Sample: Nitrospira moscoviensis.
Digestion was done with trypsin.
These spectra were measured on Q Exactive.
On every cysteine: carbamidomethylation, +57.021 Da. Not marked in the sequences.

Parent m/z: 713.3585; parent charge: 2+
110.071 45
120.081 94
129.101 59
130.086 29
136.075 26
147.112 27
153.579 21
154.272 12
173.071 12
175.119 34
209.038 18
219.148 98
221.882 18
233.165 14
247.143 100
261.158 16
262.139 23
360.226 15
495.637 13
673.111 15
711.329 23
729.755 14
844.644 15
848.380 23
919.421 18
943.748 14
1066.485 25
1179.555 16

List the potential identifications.
FVIFAHNATYDK (firm)

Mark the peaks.
247.143 is b2 | 219.148 is a2 | 120.081 is Imm-F | 129.101 is y1-H2O | 110.071 is Imm-H | 130.086 is y1-NH3 | 147.112 is y1 | 136.075 is Imm-Y | 1066.485 is y9 | 848.380 is y7 | 711.329 is y6 | 262.139 is y2 | 919.421 is y8 | 261.158 is int(IF) | 360.226 is b3 | 233.165 is int(IF-CO)